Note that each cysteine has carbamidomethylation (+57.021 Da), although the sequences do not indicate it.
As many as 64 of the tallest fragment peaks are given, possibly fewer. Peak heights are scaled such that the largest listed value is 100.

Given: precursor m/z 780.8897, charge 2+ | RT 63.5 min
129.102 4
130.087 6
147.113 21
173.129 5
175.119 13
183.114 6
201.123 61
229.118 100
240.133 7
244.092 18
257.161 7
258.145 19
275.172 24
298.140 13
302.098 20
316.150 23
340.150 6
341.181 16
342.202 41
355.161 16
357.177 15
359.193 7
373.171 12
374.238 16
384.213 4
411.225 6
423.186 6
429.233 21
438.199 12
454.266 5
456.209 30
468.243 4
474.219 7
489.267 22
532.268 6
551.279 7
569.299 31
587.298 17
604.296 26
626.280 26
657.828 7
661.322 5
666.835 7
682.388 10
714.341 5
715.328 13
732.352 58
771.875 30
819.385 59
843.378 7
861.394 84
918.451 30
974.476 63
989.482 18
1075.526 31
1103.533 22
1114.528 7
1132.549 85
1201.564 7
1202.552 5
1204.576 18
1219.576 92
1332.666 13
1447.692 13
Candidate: IDLSGTIEQDDVQK [99%]
Intensity explained: 71% | Bond coverage: 13 of 13
Annotation: 129.102 -> y1-H2O; 130.087 -> y1-NH3; 147.113 -> y1; 201.123 -> a2; 229.118 -> b2; 244.092 -> int. QD; 257.161 -> y2-H2O; 258.145 -> y2-NH3; 275.172 -> y2; 298.140 -> int. DLS-H2O; 316.150 -> int. DLS; 342.202 -> b3; 359.193 -> int. LSGT; 373.171 -> int. DLSG; 374.238 -> y3; 411.225 -> b4-H2O; 429.233 -> b4; 468.243 -> b5-H2O; 489.267 -> y4; 569.299 -> b6-H2O; 587.298 -> b6; 604.296 -> y5; 657.828 -> y12-H2O^2; 666.835 -> y12^2; 714.341 -> y6-H2O; 715.328 -> y6-NH3; 732.352 -> y6; 843.378 -> y7-H2O; 861.394 -> y7; 974.476 -> y8; 1075.526 -> y9; 1114.528 -> y10-H2O; 1132.549 -> y10; 1201.564 -> y11-H2O; 1202.552 -> y11-NH3; 1219.576 -> y11; 1332.666 -> y12; 1447.692 -> y13

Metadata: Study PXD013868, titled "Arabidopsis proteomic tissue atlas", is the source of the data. Derived from Arabidopsis thaliana. The sample: strain: Columbia-0; genotype: wild type. Proteins were digested with trypsin. Fragmentation was carried out by HCD, with Q Exactive HF as the instrument.